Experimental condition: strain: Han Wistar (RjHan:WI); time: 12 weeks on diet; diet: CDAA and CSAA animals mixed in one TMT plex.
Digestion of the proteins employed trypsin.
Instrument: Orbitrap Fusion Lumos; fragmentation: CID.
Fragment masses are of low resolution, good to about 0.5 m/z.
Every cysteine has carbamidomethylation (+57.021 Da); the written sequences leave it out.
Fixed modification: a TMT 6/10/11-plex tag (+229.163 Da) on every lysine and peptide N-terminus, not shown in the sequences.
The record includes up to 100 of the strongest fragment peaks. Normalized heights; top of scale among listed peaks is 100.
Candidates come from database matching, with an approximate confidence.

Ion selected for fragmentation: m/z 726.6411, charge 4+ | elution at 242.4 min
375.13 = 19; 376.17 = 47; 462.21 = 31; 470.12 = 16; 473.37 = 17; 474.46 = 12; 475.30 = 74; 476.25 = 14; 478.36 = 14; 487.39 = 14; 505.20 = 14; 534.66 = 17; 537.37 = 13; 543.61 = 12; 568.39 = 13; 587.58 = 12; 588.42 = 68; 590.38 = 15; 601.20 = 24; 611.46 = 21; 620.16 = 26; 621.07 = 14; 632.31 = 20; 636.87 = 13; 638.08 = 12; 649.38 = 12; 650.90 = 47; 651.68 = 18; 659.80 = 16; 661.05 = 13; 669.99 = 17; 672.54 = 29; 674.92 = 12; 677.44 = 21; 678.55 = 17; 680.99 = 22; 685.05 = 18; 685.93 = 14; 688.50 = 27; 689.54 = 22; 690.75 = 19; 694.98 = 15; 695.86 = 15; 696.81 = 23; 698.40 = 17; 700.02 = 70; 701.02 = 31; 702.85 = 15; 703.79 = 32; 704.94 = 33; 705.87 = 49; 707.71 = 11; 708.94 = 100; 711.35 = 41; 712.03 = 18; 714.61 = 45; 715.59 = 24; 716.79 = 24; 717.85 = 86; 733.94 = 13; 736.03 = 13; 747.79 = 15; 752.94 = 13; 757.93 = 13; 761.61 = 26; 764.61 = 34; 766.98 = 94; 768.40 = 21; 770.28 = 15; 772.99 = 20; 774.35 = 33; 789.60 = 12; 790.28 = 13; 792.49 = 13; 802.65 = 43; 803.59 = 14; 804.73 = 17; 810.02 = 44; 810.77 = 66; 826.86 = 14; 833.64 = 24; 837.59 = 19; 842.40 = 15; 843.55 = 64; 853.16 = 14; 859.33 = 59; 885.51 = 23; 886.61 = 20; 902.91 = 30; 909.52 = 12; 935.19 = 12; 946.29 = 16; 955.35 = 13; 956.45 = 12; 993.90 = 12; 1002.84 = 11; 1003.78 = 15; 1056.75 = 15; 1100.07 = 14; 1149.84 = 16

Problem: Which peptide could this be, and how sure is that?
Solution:
#1 NWWVASIDVVENEEASASVIVK	99%

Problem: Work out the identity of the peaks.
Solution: 376.17 (y1+) | 475.30 (y2+) | 588.42 (y3+) | 774.35 (y5+) | 688.50 (y11++) | 752.94 (y12++) | 802.65 (y13++) | 909.52 (y15++) | 476.25 (y2+ isotope)

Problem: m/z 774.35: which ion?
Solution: The peak at m/z 774.35 comes from y5+, that is, the last 5 residues (SVIVK), charge 1+.